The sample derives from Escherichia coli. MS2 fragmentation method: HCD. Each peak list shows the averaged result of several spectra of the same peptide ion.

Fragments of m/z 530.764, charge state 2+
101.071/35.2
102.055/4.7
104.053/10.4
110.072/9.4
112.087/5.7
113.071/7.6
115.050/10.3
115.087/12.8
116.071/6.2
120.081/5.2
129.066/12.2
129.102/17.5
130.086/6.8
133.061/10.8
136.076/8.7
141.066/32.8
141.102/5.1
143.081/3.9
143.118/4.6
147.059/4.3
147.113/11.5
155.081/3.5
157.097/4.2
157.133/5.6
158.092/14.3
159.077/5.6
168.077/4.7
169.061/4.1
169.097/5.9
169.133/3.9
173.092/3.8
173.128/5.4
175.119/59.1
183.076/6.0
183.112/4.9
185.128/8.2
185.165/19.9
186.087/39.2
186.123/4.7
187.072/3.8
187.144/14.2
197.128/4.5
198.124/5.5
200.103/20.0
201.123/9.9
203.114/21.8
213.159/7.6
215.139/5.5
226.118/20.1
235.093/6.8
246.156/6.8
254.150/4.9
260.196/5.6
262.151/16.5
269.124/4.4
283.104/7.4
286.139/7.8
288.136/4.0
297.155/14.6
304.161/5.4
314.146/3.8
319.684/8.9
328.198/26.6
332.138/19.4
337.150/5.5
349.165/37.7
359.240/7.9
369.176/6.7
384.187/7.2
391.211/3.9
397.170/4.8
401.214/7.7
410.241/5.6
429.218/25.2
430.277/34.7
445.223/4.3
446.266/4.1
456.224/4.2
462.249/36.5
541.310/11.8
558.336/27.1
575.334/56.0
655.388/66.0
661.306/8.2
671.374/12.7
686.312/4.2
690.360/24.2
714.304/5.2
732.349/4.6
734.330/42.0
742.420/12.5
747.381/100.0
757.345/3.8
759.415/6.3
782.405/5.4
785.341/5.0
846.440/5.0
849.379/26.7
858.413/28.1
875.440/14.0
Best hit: GGAQGDLLC[Propionamide]R
Confidence: 0.99
Intensity explained: 39%; Cleavages seen: 8 of 9; Organism: Escherichia coli
Peak labels: 175.12 y1, 349.17 y2, 462.25 y3, 575.33 y4, 690.36 y5, 747.38 y6, 875.44 y7, 115.05 b2, 186.09 b3, 314.15 b4, 332.14 y2-NH3, 445.22 y3-NH3, 858.41 y7-NH3, 429.22 y7-H2O^2, 168.08 b3-H2O, 158.09 a3, 286.14 int(GDL), 101.07 imm. Q, 112.09 imm. R-NH3